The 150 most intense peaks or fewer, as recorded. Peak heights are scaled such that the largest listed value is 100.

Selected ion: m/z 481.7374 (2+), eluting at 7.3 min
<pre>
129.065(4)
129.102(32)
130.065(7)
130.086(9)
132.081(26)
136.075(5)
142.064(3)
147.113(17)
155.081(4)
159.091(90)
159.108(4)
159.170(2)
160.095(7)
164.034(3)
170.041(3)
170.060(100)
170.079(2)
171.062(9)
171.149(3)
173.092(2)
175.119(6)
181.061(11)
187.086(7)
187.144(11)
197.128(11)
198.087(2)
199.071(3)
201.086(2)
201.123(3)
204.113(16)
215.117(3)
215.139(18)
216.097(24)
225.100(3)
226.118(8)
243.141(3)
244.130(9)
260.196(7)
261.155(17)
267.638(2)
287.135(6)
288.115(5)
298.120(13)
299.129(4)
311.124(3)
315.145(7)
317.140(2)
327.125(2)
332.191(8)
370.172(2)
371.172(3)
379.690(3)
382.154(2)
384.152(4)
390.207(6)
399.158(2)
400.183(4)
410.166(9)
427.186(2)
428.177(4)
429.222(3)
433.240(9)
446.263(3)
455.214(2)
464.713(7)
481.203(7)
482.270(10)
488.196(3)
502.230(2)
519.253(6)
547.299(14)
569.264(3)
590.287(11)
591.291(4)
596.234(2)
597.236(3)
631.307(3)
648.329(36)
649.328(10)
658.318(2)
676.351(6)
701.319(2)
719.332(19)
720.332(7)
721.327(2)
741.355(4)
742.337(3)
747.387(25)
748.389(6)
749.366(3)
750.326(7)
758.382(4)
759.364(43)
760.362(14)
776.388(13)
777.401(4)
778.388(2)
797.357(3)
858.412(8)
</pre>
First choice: WQTNTANK
Estimated confidence: 0.99
Formula: C41H63N13O14
Backbone bonds with an ion: 6 of 7
Observed mass: 961.460 Da
Residues the ladder does not order: T3-N4
Annotated peaks: 147.11 is y1, 261.16 is y2, 332.19 is y3, 433.24 is y4, 648.33 is y6, 776.39 is y7, 315.15 is b2, 129.10 is y1-H2O, 130.09 is y1-NH3, 244.13 is y2-NH3, 631.31 is y6-NH3, 758.38 is y7-H2O, 759.36 is y7-NH3, 379.69 is y7-H2O^2, 298.12 is b2-NH3, 287.14 is internal NTA, 159.09 is W immonium, 160.10 is W immonium iso1, 649.33 is y6 iso1, 760.36 is y7-NH3 iso1

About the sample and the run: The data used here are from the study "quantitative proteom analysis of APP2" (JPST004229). The sample is from Arabidopsis thaliana. Proteins were subjected to digestion with trypsin. Which instrument and fragmentation? Orbitrap Exploris 480 and HCD.